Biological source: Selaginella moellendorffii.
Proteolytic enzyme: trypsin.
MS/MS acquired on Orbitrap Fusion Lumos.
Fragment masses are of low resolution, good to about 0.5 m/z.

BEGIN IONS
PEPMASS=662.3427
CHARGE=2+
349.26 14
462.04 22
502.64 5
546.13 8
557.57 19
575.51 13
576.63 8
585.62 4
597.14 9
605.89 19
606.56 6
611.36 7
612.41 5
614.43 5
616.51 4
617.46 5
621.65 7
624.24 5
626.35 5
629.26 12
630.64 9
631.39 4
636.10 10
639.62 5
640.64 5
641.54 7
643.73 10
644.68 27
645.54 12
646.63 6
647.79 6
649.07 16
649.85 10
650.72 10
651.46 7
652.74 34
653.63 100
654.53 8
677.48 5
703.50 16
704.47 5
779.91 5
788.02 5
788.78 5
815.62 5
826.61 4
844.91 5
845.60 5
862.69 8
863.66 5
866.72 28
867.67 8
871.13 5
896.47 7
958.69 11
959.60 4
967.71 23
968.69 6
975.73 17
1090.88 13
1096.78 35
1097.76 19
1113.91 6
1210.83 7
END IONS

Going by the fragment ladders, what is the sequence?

Precursor neutral mass is 1322.671 Da (m/z 662.3427, charge state 2+).

y ions: C-terminus first, starting mass water plus a proton (19.018):
y(n) 349.26: +330.24 = a stretch that the mass alone does not identify
y(n) 575.51: +226.25 = possibly E + P, or L/I + L/I
y(n) 703.50: +127.99 = K/Q
y(n) 866.72: +163.22 = Y
y(n) 967.71: +100.99 = T
y(n) 1096.78: +129.07 = E
y(n) 1210.83: +114.05 = N
The whole peptide (MH+) lies 112.85 above the last y ion, matching L/I

b series (read from the N-terminus; start 1.007, a proton):
b(n) 621.65: +620.64 = a stretch that the mass alone does not identify
b(n) 862.69: +241.04 = possibly K/Q + L/I
b(n) 975.73: +113.04 = L/I
b(n) 1090.88: +115.15 = D
Last b ion to MH+ minus water: 214.79 = possibly K/Q + S, or N + T

Given the precursor mass, the b ion at 862.69 and the y ion at 575.51 break bonds that are 113.51 apart: L/I

These steps get as far as LNETY(K/Q)LLD{214.79}, leaving the gaps open. L stands for leucine or isoleucine, which have the same mass.

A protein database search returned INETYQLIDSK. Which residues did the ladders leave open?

214.79 Da is SK, whose residues add up to 215.127.
Whole peptide: calculated 1322.672 Da, measured 1322.671.

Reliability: 0.99
Annotation: 349.26 [y3]; 575.51 [y5]; 703.50 [y6]; 866.72 [y7]; 967.71 [y8]; 1096.78 [y9]; 1210.83 [y10]; 605.89 [y10^2]; 621.65 [b5]; 862.69 [b7]; 975.73 [b8]; 1090.88 [b9]; 557.57 [y5-18]; 597.14 [y10-18^2]; 845.60 [b7-17]; 958.69 [b8-17]; 653.63 [prec-18^2]; 704.47 [y6 isotope]; 863.66 [b7 isotope]; 867.67 [y7 isotope]; 959.60 [b8-17 isotope]; 968.69 [y8 isotope]; 1097.76 [y9 isotope]